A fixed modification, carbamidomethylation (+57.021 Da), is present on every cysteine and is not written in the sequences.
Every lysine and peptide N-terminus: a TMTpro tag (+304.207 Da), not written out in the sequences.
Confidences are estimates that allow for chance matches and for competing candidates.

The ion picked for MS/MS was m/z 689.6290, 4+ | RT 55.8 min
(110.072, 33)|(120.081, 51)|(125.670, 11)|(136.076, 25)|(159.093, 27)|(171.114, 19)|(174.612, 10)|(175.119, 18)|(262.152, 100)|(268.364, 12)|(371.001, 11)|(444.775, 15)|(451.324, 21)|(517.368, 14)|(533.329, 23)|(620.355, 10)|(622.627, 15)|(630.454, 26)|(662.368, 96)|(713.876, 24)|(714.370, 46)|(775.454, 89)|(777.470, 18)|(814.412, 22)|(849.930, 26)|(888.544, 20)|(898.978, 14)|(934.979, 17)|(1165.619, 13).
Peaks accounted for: 262.152 = y2, 662.368 = b3, 775.454 = b4, 713.876 = y13++, 533.329 = b2, 888.544 = b5, 171.114 = int AV, 175.119 = y1, 898.978 = y17++
Suggested sequence: LDEILAVAAEPTLRPDIADADSR
Conf.: strong, 90%
Formula: C113[13C]7H200N30[15N]2O41 | Precursor error: +5.2 ppm | Matched intensity: 49% | Order not fixed by the main ion series: L1-D2, V7-E10, P11-D21

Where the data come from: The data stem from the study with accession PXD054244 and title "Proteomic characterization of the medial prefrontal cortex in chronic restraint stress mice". Material from Mus musculus was analysed. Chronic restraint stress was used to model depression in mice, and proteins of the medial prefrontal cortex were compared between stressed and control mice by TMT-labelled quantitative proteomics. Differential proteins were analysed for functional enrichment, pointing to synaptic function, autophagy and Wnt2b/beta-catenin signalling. The sample: material: medial prefrontal cortex. Proteolysis was carried out with trypsin. Instrument = Orbitrap Fusion Lumos.